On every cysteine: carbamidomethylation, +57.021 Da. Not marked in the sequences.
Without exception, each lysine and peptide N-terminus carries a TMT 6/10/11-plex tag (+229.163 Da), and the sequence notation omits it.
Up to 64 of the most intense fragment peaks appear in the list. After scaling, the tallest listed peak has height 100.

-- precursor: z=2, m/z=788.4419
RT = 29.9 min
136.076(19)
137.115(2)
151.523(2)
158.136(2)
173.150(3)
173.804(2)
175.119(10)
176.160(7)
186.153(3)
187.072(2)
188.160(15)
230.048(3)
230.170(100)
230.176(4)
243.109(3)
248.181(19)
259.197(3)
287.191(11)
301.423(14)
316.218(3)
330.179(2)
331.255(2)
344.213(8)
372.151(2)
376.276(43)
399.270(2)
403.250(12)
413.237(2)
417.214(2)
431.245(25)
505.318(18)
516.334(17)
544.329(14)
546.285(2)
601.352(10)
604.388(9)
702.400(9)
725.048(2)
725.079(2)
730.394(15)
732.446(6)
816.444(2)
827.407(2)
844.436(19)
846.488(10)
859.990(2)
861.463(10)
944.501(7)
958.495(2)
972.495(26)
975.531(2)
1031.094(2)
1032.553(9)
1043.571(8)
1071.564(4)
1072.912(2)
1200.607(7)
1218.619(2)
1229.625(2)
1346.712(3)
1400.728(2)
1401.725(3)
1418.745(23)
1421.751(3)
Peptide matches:
  GGSLGENQVEK (confidence 0.99)
Modified residues: only the fixed ones
Formula: C61[13C]8H116N16[15N]2O23
Calculated monoisotopic mass: 1574.8670 Da
Cleavages seen: 10 of 10
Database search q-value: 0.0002
Source protein: Caldesmon 1 (Cald1, E9QA15)
Observed mass: 1574.869 Da
Order taken from the database: none
Explained peaks:
cleaved tag 230.170
y_1 376.276
b_8 972.495
b_3 431.245
b_7 844.436
y_2 505.318
a_4 516.334
b_6 730.394
b_4 544.329
a_3 403.250
b_1 287.191
y_5 846.488
b_5 601.352
a_6 702.400
y_7 1032.553
y_3 604.388
b_2 344.213
a_9 1043.571
b_10 1200.607
a_8 944.501
y_4 732.446
b_9 1071.564
a_1 259.197
a_2 316.218
int. NQ 243.109
b_7-17 827.407
y_6 975.531
int. GE 187.072
b_3-18 413.237
a_7 816.444
int. ENQ 372.151

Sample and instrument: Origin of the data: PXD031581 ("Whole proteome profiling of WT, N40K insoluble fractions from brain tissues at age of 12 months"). Sample species: Mus musculus. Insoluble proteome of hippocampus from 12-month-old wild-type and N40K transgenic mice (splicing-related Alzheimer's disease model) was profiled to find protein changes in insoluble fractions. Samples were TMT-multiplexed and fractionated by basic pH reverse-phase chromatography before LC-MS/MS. Recorded for this sample: run type: fraction series; material: hippocampus; time: 12 months of age; extract: RIPA-insoluble fraction (8 M urea, 2% SDS); tmt mix: wild type and N40K transgenic; fraction: 33. The digest was prepared with trypsin. Instrument: Q Exactive HF (fragmentation by HCD).